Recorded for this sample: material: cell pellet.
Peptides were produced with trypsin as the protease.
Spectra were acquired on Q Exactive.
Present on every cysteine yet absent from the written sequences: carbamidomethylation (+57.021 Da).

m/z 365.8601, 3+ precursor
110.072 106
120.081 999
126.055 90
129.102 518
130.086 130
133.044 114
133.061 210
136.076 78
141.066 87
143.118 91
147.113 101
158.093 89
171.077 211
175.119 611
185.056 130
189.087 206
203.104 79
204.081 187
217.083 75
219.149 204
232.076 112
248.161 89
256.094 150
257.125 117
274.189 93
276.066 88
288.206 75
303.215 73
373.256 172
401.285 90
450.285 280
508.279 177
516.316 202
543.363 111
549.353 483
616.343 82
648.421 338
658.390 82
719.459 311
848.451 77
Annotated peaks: 120.081 [Imm-F], 175.119 [y1], 549.353 [y4], 648.421 [y5], 719.459 [y6], 450.285 [y3], 189.087 [a2], 204.081 [int(CA-28)], 133.044 [Imm-C(cam)], 232.076 [int(CA)], 158.093 [y1-17], 276.066 [int(DC)], 217.083 [b2], 303.215 [y2]
Possible identities:
  TDCAVVFKR	very strong
PTMs: only the fixed ones; Formula: C47H78N14O14S; Intensity explained: 53%; Backbone bonds with an ion: 7 of 8; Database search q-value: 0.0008; Observed mass: 1094.558 Da